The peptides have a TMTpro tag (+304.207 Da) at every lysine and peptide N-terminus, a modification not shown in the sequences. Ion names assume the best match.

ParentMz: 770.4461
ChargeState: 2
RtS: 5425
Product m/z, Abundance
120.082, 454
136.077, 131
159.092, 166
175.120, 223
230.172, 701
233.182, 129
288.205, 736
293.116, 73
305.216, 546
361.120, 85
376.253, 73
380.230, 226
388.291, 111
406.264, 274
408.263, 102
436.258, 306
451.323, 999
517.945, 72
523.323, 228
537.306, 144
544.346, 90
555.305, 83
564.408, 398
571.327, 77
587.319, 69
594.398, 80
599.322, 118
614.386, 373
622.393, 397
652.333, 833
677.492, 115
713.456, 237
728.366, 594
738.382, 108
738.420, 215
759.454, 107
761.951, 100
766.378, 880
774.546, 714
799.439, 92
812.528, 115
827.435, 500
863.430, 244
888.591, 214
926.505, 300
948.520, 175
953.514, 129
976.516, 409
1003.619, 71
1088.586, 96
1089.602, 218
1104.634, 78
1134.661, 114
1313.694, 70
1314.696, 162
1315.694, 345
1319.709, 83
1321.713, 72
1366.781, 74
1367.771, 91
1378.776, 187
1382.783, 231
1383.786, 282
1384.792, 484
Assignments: 451.323 -> y1+ +K; 614.386 -> y2+ +Y; 713.456 -> y3+ +V; 812.528 -> y4+ +V; 1104.634 -> y6+ +YE; 436.258 -> b1+ +M; 599.322 -> b2+ +Y; 728.366 -> b3+ +E; 827.435 -> b4+ +V; 926.505 -> b5+ +V; 408.263 -> a1+; 571.327 -> a2+; 799.439 -> a4+; 136.077 -> imm. Y; 305.216 -> intact tag
What it could be:
1) MYEVVYK - 99%
Molecular formula: C60[13C]14H116N10[15N]4O18S
Intensity explained: 28%
Bonds covered: 6 of 6
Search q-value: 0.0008
Protein: Prenylcysteine oxidase 1 (Pcyox1, Q9CQF9)
Precursor neutral mass: 1538.878 Da
Stretches of unproven order: none

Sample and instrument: This one is from Mus musculus. Experimental condition: run type: fraction series; material: hippocampus; fraction: 9. Peptides were produced with trypsin as the protease. How were the spectra acquired? On Orbitrap Exploris 480, using HCD.